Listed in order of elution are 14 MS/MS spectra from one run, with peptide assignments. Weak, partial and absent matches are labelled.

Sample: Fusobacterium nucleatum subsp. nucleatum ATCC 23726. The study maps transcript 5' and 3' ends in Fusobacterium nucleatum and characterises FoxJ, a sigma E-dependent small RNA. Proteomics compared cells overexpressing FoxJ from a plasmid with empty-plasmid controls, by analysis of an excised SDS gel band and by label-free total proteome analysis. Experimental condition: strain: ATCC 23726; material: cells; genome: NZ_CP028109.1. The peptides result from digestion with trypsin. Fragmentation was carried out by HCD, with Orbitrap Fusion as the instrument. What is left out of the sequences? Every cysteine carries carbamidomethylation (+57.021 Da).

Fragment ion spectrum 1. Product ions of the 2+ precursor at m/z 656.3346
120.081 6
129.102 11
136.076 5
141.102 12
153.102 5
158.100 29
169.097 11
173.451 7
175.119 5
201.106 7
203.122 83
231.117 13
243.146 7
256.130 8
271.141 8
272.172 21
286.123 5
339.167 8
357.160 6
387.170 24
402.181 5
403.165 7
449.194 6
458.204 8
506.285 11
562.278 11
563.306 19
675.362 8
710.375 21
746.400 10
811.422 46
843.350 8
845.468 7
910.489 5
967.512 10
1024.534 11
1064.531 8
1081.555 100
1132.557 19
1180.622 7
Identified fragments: {"120.081": "immonium F", "175.119": "y1", "203.122": "a2", "231.117": "b2", "271.141": "VGGG internal", "272.172": "y2", "402.181": "b5", "506.285": "y4", "563.306": "y5", "710.375": "y6", "811.422": "y7", "910.489": "y8", "967.512": "y9", "1024.534": "y10", "1064.531": "y11-NH3", "1081.555": "y11", "1180.622": "y12"}
Candidate: MVGGGVTFGPHPR
Estimated probability: 0.99
Lower-ranked matches: none close
Modifications: none
Theoretical neutral mass: 1310.6554 Da
Bonds covered: 11 of 12
Protein: Large ribosomal subunit protein uL4 (rplD, Q8RIF6)
Order not fixed by the main ion series: P10-H11

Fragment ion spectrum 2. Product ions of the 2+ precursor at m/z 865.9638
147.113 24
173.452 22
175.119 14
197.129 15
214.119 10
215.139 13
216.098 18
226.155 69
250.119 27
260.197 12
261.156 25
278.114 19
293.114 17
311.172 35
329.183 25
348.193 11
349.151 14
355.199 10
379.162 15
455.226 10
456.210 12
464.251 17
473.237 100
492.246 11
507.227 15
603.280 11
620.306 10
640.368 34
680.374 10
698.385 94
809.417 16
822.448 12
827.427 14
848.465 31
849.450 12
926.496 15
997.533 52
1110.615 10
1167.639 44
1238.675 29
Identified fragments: {"147.113": "y1", "197.129": "b2-H2O", "215.139": "b2", "216.098": "TN internal", "226.155": "PK internal", "250.119": "NY-CO internal", "261.156": "y2", "278.114": "NY internal", "311.172": "b3-H2O", "329.183": "b3", "349.151": "NYA internal", "355.199": "EPK internal", "379.162": "TNY internal", "455.226": "y4-H2O", "456.210": "y4-NH3", "464.251": "a4", "473.237": "y4", "492.246": "b4", "603.280": "b6-NH3", "620.306": "b6", "680.374": "y6-H2O", "698.385": "y6", "809.417": "y7-H2O", "827.427": "y7", "926.496": "y8", "997.533": "y9", "1110.615": "y10", "1167.639": "y11", "1238.675": "y12"}
Candidate: LTNYAGIAVEPKPDNK isolated at M+1
Estimated probability: 0.99
Lower-ranked matches: none close
Modifications: none
Theoretical neutral mass: 1728.9046 Da
Bonds covered: 12 of 15
Protein: Heat-inducible transcription repressor HrcA (hrcA, Q8RH08)
Order not fixed by the main ion series: L1-T2, P11-K12, P13-D14

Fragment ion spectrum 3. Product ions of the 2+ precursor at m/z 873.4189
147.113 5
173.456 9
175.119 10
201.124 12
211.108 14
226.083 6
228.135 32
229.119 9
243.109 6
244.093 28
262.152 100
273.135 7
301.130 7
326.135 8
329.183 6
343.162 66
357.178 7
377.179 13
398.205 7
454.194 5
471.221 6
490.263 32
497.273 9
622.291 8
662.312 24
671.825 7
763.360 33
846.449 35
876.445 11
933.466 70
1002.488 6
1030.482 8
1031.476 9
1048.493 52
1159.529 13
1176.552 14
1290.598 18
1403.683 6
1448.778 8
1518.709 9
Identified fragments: {"175.119": "y1", "201.124": "DL-CO internal", "211.108": "b2-NH3", "228.135": "b2", "229.119": "DL internal", "243.109": "NQ internal", "244.093": "QD internal", "262.152": "y2", "326.135": "b3-NH3", "329.183": "GLTG internal", "343.162": "b3", "357.178": "QDL internal", "377.179": "y3", "471.221": "QDLN internal", "490.263": "y4", "662.312": "y6", "763.360": "y7", "876.445": "y8", "933.466": "y9", "1030.482": "y10-H2O", "1031.476": "y10-H2O iso1", "1048.493": "y10", "1159.529": "y11-NH3", "1176.552": "y11", "1290.598": "y12", "1403.683": "y13", "1518.709": "y14"}
Candidate: VQDLNQN(+0.98)GLTGDIDSR
Estimated probability: 0.99
Lower-ranked matches: none close
Modifications: deamidation on N7
Theoretical neutral mass: 1744.8228 Da
Bonds covered: 13 of 15
Protein: Outer membrane protein transport protein, Ompp1/FadL/TodX family (HMPREF0397_0080, D5RA45)
Order not fixed by the main ion series: V1-Q2, G11-D12

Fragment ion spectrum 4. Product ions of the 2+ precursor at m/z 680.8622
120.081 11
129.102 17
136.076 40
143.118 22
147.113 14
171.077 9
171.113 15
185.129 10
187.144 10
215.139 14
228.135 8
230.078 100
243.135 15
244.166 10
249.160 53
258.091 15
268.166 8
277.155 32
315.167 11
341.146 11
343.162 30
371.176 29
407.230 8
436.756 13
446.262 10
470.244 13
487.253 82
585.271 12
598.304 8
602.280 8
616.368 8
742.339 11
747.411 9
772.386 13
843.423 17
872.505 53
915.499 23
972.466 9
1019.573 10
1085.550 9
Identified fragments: {"129.102": "y1-H2O", "143.118": "a2", "147.113": "y1", "171.113": "b2", "244.166": "a3", "446.262": "y4", "616.368": "y6", "747.411": "y7", "915.499": "y9"}
Candidate: GLTSSPAMAVDLAK
Estimated probability: 0.90
Lower-ranked matches: none close
Modifications: none
Theoretical neutral mass: 1359.7068 Da
Bonds covered: 6 of 13
Protein: FAD dependent oxidoreductase (glpO, D5RC44)
Order not fixed by the main ion series: G1-L2, T3-S5, P6-A7, A9-V10, D11-A13

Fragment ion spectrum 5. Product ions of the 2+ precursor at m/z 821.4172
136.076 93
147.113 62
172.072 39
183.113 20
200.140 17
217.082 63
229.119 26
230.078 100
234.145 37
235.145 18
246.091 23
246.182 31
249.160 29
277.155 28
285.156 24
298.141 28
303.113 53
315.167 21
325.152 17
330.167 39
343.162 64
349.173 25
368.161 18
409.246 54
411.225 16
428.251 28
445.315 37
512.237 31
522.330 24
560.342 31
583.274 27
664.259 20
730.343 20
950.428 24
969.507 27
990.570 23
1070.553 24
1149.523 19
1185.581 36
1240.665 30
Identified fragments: {"136.076": "immonium Y", "147.113": "y1", "246.091": "b2", "303.113": "b3", "445.315": "y4", "560.342": "y5", "990.570": "y9", "1240.665": "y11"}
Candidate: MNGVSYSVLMN(+0.98)GLKK
Estimated probability: 0.99
Lower-ranked matches: none close
Modifications: deamidation on N11
Theoretical neutral mass: 1640.8266 Da
Bonds covered: 7 of 14
Protein: Large ribosomal subunit protein bL20 (rplT, Q8RGH2)
Order not fixed by the main ion series: M1-N2, S5-Y6, S7-M10, G12-K14

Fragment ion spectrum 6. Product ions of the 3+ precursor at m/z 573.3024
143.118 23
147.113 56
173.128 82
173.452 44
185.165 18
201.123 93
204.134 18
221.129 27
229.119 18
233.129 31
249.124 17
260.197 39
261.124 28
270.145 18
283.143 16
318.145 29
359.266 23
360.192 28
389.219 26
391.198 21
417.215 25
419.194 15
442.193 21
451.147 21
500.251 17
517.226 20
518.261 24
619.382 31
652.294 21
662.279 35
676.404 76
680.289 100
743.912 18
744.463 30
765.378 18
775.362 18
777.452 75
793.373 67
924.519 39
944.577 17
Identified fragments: {"147.113": "y1", "221.129": "FT-CO internal", "233.129": "PY-CO internal", "249.124": "FT internal", "260.197": "y2", "261.124": "PY internal", "318.145": "GPY internal", "359.266": "y3", "360.192": "PYV internal", "417.215": "GPYV internal", "419.194": "TGPY internal", "442.193": "b4-H2O", "451.147": "DN(+0.98)GY internal", "517.226": "b5", "619.382": "y5", "652.294": "a6", "662.279": "b6-H2O", "676.404": "y6", "680.289": "b6", "765.378": "a7", "775.362": "b7-H2O", "777.452": "y7", "793.373": "b7", "924.519": "y8"}
Candidate: KTDN(+0.98)GYIFTGPYVIK isolated at M+1
Estimated probability: 0.90
Lower-ranked matches: none close
Modifications: deamidation on N4
Theoretical neutral mass: 1715.8770 Da
Bonds covered: 9 of 14
Protein: ABC transporter, substrate-binding protein, family 5 (oppA, D5RFD6)
Order not fixed by the main ion series: K1-G5, P11-Y12

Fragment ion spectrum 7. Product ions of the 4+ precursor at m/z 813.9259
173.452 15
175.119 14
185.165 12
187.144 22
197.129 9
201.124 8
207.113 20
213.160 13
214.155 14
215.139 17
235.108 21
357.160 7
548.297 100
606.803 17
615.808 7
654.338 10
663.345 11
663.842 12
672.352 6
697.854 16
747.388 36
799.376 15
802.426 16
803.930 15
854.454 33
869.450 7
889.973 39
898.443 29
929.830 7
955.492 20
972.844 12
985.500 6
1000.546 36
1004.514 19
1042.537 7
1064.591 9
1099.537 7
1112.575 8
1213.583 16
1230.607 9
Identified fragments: {"175.119": "y1", "185.165": "IV-CO internal", "187.144": "TI-CO internal", "197.129": "TI-H2O internal", "201.124": "TV internal", "213.160": "IV internal", "214.155": "a2", "215.139": "TI internal", "357.160": "PQM internal", "548.297": "y9(2+)", "606.803": "b12-H2O(2+)", "615.808": "b12(2+)", "654.338": "y11(2+)", "663.345": "b13-H2O(2+)", "663.842": "b13-NH3(2+)", "672.352": "b13(2+)", "697.854": "y12(2+)", "747.388": "y13(2+)", "802.426": "y7", "803.930": "y14(2+)", "854.454": "y15(2+)", "889.973": "y16(2+)", "955.492": "y17(2+)", "985.500": "y27(3+)", "1004.514": "y28(3+)", "1099.537": "b11-NH3", "1213.583": "b12-NH3", "1230.607": "b12"}
Candidate: QLGMTRPAFGGNLMATIVSPDHRPQMATVR
Estimated probability: 0.90
Lower-ranked matches: none close
Modifications: none
Theoretical neutral mass: 3251.6478 Da
Bonds covered: 13 of 29
Protein: Electron transfer flavoprotein FAD-binding domain protein (etfA, D5RDU7)
Order not fixed by the main ion series: Q1-L2, M4-N12, P20-D21, H22-R23, P24-V29

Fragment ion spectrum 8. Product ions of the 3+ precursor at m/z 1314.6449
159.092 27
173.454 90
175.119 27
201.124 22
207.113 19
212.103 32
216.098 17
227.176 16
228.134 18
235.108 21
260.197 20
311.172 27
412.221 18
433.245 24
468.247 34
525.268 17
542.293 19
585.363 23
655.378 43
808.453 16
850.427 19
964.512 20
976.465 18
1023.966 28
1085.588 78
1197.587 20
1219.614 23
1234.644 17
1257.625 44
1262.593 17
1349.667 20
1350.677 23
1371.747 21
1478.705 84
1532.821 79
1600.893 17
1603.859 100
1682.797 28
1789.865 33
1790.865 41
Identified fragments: {"159.092": "immonium W", "201.124": "b2", "260.197": "y2", "964.512": "y9", "1234.644": "y13", "1349.667": "y14", "1350.677": "y14 iso1"}
Candidate: SINTSGNTSIGDSELGSPTIIYAWQN(+0.98)GGGVGNFDSALLK
Estimated probability: 0.50
Lower-ranked matches: none close

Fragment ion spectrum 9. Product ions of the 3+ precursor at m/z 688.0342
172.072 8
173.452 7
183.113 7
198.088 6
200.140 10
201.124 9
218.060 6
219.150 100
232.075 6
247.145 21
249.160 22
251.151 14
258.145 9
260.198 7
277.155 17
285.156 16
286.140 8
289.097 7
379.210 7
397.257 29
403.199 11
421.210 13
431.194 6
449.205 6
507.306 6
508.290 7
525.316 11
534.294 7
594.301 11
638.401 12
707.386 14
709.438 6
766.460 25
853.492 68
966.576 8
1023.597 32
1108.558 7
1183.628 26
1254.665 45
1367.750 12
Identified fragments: {"183.113": "IS-H2O internal", "201.124": "IS internal", "218.060": "CG internal", "219.150": "a2", "232.075": "AC internal", "247.145": "b2", "249.160": "LY-CO internal", "251.151": "HL internal", "258.145": "GIS internal", "260.198": "y2", "277.155": "LY internal", "286.140": "GN(+0.98)L internal", "289.097": "ACG internal", "379.210": "LQH internal", "397.257": "y3", "449.205": "GN(+0.98)LY internal", "507.306": "y4-H2O", "508.290": "y4-NH3", "525.316": "y4", "638.401": "y5", "709.438": "y6", "766.460": "y7", "853.492": "y8", "966.576": "y9", "1023.597": "y10", "1183.628": "y11", "1254.665": "y12", "1367.750": "y13"}
Candidate: FVGN(+0.98)LYIACGISGALQHLK
Estimated probability: 0.50
Lower-ranked matches: FVGNLYIACGISGALQHLK isolated at M+1 (0.45)
Either deamidation, or the instrument picked a heavier isotope.
Protein: Rubredoxin (bcd, D5RDA0)

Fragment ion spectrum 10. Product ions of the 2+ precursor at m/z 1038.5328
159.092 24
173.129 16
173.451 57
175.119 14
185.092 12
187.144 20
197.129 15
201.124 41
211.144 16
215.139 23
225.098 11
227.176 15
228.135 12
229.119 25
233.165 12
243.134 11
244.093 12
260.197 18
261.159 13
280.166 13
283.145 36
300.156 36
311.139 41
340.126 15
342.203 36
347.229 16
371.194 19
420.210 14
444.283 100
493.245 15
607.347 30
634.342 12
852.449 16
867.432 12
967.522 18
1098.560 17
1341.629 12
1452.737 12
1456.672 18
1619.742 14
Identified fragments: {"283.145": "a2", "311.139": "b2", "420.210": "y4", "493.245": "b4-H2O", "634.342": "y6", "852.449": "y8", "1452.737": "y14"}
Candidate: YFVTIN(+0.98)DSGIIAFTIGSEK
Estimated probability: 0.75
Lower-ranked matches: none close

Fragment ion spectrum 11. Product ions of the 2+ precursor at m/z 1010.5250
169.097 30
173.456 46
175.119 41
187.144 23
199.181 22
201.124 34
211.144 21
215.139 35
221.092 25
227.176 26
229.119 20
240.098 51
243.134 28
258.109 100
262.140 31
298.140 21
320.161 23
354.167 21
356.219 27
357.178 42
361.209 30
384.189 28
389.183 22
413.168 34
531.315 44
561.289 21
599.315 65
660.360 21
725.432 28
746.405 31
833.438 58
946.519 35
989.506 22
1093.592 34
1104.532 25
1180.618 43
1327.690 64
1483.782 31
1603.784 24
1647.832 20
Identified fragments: {"175.119": "y1", "833.438": "y7", "946.519": "y8"}
Candidate: RSESGMITNPITLNKDSR isolated at M+1
Estimated probability: 0.45
Lower-ranked matches: none close

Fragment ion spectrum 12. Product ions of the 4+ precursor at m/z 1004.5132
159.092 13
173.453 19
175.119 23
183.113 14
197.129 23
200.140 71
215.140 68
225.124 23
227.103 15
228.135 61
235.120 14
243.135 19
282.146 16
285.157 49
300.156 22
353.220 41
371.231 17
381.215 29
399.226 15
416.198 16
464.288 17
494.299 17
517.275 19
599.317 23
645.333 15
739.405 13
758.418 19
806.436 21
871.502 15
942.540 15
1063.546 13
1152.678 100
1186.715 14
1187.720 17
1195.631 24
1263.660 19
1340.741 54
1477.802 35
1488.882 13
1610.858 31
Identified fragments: {"159.092": "immonium W", "175.119": "y1", "200.140": "NI-CO internal", "215.140": "a2", "225.124": "b2-H2O", "227.103": "PE internal", "228.135": "NI internal", "243.135": "b2", "282.146": "b3-H2O", "285.157": "GNI internal", "300.156": "b3", "371.231": "a4", "381.215": "b4-H2O", "399.226": "b4", "494.299": "b5-H2O", "517.275": "y5", "645.333": "y6", "739.405": "y14(2+)", "758.418": "y7", "871.502": "y8", "942.540": "y9", "1152.678": "y11", "1195.631": "y23(2+)", "1340.741": "y13", "1477.802": "y14"}
Candidate: EIGVLWISAHGDMNTPESTLTGNIHGMPLALLQGLGDR isolated at M+1
Estimated probability: 0.85
Lower-ranked matches: none close
Modifications: none
Theoretical neutral mass: 4013.0139 Da
Bonds covered: 13 of 37
Protein: arginase (cad, D5RE99)
Order not fixed by the main ion series: E1-I2, L5-T15, P16-I24, G26-M27, P28-L29, G34-D37

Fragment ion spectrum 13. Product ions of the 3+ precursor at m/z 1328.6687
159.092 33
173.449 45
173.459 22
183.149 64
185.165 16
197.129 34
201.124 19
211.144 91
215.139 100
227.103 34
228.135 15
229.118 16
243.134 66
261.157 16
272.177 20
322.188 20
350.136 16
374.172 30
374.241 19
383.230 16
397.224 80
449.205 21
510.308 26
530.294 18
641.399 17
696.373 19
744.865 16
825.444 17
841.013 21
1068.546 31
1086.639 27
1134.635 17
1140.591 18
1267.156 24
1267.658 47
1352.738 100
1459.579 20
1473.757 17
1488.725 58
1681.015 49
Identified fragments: {"159.092": "immonium W", "215.139": "a2", "228.135": "GAV internal", "243.134": "b2", "261.157": "y5(2+)", "350.136": "ADY internal", "397.224": "PLW internal", "449.205": "ADYV internal", "510.308": "PLWI internal", "696.373": "PLWIAD internal", "744.865": "y13(2+)", "1068.546": "y9", "1488.725": "y13"}
Candidate: EIVPLWIADYVLMNYGTGAVMGVPAHDERDFVFAGK isolated at M+3
Estimated probability: 0.55
Lower-ranked matches: none close

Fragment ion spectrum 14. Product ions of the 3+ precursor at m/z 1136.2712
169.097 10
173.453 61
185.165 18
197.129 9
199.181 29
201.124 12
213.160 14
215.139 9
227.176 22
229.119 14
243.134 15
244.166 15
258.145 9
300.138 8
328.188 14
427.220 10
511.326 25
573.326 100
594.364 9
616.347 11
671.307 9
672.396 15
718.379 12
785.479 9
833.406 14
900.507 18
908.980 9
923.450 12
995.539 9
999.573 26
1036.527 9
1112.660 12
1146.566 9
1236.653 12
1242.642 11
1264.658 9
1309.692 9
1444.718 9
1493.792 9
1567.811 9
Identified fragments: {"199.181": "a2", "227.176": "b2", "258.145": "y2-H2O", "328.188": "y6-NH3(2+)", "427.220": "PSIE internal", "573.326": "y5", "672.396": "y6", "718.379": "PTKYEV internal", "785.479": "y7", "900.507": "y8", "999.573": "y9", "1112.660": "y10"}
Candidate: IIEN(+0.98)GSSYGLPTKYEVDLAELIVDIVPSIEK isolated at M+1
Estimated probability: 0.55
Lower-ranked matches: none close